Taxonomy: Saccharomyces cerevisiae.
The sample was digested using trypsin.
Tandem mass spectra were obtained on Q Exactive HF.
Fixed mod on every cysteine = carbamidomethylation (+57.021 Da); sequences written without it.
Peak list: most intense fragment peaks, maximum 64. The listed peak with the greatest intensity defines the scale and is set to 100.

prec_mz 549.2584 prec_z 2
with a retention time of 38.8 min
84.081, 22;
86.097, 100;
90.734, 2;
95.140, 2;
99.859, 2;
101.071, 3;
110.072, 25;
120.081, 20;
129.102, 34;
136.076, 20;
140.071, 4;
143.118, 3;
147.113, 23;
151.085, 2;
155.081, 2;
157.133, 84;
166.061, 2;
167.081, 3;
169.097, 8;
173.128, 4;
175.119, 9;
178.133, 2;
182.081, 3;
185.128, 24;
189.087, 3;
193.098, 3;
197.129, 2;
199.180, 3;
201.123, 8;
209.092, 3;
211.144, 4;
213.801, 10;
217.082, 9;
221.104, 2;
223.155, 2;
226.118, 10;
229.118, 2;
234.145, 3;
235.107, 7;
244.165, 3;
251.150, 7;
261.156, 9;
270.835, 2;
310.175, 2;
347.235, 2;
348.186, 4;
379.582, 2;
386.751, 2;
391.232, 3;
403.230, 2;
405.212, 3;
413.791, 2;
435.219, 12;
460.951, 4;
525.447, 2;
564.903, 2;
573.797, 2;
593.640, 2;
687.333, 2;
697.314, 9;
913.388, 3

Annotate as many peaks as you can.
y1 +K: 147.11
y2 +N: 261.16
y3 +S: 348.19
y4 +S: 435.22
y6 +FD: 697.31
y8 +TD: 913.39
b2 +AI: 185.13
y1-18: 129.10
a2: 157.13
int TD-28: 189.09
int TD: 217.08
immonium K-17: 84.08
immonium L/I: 86.10
immonium F: 120.08

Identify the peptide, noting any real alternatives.
AITDFDSSNK (0.99)

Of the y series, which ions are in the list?
y1, y2, y3, y4, y6 and y8.

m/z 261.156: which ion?
The identity of the m/z 261.156 peak is y2: the last 2 residues (NK), charge 1+.

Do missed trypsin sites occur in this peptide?
No missed cleavages.